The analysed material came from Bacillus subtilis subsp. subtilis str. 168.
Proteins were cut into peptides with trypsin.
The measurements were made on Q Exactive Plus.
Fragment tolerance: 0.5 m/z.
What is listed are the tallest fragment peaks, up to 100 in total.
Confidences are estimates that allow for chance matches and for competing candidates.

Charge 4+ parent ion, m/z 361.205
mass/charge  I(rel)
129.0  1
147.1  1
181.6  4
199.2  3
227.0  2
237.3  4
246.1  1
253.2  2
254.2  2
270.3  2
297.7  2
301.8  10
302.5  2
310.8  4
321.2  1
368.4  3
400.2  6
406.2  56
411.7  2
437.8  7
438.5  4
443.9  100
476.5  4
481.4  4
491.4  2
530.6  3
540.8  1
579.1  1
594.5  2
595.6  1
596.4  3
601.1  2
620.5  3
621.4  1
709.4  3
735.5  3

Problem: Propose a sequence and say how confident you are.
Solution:
  IIRPNIDEESKK	0.99

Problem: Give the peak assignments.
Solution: [(199.2, "a2"), (301.8, "y5-H2O^2+"), (310.8, "y5^2+"), (368.4, "y6^2+"), (406.2, "y10^3+"), (443.9, "y11^3+"), (476.5, "b8^2+"), (491.4, "y4"), (530.6, "y9^2+"), (594.5, "b5"), (620.5, "y5"), (621.4, "y5 13C"), (735.5, "y6")]

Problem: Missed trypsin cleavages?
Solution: Missed cleavages: 1; C-terminal to K11.